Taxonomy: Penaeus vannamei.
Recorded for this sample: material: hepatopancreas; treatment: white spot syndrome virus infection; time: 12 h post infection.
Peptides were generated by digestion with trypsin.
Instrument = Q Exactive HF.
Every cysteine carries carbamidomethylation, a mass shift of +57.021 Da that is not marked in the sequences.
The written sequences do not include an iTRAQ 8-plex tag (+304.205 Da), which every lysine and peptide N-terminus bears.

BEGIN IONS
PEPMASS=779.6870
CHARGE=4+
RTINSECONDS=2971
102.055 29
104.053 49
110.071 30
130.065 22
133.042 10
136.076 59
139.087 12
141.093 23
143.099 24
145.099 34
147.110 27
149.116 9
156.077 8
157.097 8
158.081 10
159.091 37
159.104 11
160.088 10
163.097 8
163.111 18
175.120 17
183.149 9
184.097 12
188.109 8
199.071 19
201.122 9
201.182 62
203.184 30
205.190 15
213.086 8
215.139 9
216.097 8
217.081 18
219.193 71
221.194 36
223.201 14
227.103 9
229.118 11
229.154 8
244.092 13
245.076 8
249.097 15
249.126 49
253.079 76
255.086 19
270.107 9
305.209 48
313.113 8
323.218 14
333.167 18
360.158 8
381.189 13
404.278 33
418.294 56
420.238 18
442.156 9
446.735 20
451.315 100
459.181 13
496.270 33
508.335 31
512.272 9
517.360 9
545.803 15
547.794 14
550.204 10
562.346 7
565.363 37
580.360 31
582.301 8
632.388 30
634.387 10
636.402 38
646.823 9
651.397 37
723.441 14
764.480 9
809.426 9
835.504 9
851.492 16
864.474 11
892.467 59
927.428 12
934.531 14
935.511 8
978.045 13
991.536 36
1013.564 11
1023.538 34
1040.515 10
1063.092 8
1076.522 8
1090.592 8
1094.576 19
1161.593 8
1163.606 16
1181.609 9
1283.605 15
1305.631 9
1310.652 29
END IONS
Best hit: DSNTGIVVASGLKDEADALAEK 99%
Modifications: only the fixed ones
Calculated monoisotopic mass: 3114.7177 Da
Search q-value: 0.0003
Protein: Alpha-aminoadipic semialdehyde synthase, mitochondrial (C7M84_015046, A0A3R7MPP7)
Position in protein: 327-348
Species: Penaeus vannamei
Labelled peaks:
451.315  y1
580.360  y2
651.397  y3
764.480  y4
934.531  y12++
978.045  y13++
1013.564  y14++
1063.092  y15++
420.238  b1
892.467  b6
991.536  b7
1090.592  b8
562.346  y2-H2O
864.474  a6
102.055  E immonium
305.209  tag ion